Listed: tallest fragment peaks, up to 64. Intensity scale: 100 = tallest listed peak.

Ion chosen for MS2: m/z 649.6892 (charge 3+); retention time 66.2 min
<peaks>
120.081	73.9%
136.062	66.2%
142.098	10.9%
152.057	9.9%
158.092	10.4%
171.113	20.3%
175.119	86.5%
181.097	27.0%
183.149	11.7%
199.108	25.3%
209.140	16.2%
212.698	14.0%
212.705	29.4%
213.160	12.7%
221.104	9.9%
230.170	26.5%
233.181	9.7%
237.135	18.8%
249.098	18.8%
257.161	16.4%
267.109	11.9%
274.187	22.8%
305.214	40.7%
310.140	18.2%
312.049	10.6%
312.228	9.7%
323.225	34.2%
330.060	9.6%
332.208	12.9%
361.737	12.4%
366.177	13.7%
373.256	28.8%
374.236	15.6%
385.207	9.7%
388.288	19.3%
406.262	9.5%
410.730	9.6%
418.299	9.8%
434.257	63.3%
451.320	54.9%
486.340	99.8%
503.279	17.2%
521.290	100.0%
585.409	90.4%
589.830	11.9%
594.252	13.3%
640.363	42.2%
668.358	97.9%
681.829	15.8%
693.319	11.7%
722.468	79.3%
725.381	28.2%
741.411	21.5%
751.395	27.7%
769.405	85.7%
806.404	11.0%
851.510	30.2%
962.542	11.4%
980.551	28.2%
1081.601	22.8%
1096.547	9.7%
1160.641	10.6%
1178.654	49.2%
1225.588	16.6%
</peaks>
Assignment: [TMTpro]-ESFTPTEEHVLVVR, 99%
PTMs: a TMTpro tag on the N-terminus
Formula: C81[13C]7H140N20[15N]2O27
Theoretical neutral mass: 1946.0434 Da
Precursor error: +1.2 ppm
Source protein: Sphingomyelin phosphodiesterase 4 (Smpd4, Q6ZPR5)
Position in protein: 317-330
Precursor neutral mass: 1946.046 Da
Annotated peaks: 175.119 y1 +R | 274.187 y2 +V | 373.256 y3 +V | 486.340 y4 +L | 585.409 y5 +V | 722.468 y6 +H | 361.737 y6++ | 851.510 y7 +E | 980.551 y8 +E | 1081.601 y9 +T | 1178.654 y10 +P | 589.830 y10++ | 434.257 b1 +[TMTpro]-E | 521.290 b2 +S | 668.358 b3 +F | 769.405 b4 +T | 1096.547 b7 +PTE | 1225.588 b8 +E | 681.829 b9++ +H | 158.092 y1-NH3 | 257.161 y2-NH3 | 962.542 y8-H2O | 1160.641 y10-H2O | 503.279 b2-H2O | 751.395 b4-H2O | 406.262 a1 | 741.411 a4 | 171.113 TP-CO internal | 181.097 TP-H2O internal | 199.108 TP internal | 209.140 HV-CO internal | 213.160 VL internal | 237.135 HV internal | 249.098 EH-H2O internal | 267.109 EH internal | 312.228 VLV internal | 366.177 EHV internal | 594.252 PTEEH internal | 693.319 PTEEHV internal | 120.081 F immonium | 305.214 whole tag

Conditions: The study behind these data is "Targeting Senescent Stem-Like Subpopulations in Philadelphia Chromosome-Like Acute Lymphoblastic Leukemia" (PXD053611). organism=Mus musculus. The study looks for mechanisms of therapeutic escape in CRLF2-rearranged Ph-like acute lymphoblastic leukemia patient-derived xenografts treated in vivo with the JAK inhibitor ruxolitinib. Leukemia cells harvested at five treatment timepoints from two xenograft models were combined in one TMT16 phosphoproteomics pool. The pool was fractionated, and each run is one fraction. Sample conditions: run type: fraction series; material: leukemia cells from xenograft; health: CRLF2-rearranged Ph-like B-cell acute lymphoblastic leukemia; treatment: ruxolitinib in vivo; extract: TiO2 phosphopeptide enrichment; mixed channels: ruxolitinib 0, 3, 7, 28, 56 days in two xenograft models; fraction: 7. Enzyme used for proteolysis: trypsin. Peptides were fragmented with HCD and the spectra were recorded on Q Exactive HF.